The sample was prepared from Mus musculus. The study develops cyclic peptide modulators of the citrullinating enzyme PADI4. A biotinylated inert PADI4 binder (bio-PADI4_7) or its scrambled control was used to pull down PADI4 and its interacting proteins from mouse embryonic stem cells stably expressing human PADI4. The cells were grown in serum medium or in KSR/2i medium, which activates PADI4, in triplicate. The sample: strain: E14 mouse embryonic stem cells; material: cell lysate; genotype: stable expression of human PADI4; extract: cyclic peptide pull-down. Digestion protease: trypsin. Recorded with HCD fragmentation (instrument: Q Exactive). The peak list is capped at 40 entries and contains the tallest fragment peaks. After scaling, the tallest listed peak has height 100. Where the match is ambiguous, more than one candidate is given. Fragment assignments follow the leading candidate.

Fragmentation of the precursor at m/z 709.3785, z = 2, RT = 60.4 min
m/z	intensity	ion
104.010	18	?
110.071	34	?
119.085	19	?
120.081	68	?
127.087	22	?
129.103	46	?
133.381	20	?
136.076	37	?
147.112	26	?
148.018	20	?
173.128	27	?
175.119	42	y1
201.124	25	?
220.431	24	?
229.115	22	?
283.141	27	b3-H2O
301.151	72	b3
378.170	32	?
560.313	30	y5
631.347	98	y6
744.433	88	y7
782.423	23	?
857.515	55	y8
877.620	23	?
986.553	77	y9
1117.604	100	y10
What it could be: {"NSVMELIANGTLR": 0.99}
Molecular formula: C59H104N18O20S
Calculated mass: 1416.7395 Da
Precursor mass error: +2.1 ppm
Explained intensity: 55%
Bond coverage: 7 of 12
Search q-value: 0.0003
Protein match: Exportin-5 (Xpo5, Q924C1)
Protein positions: 92-104
Stretches of unproven order: N1-V3, N9-L12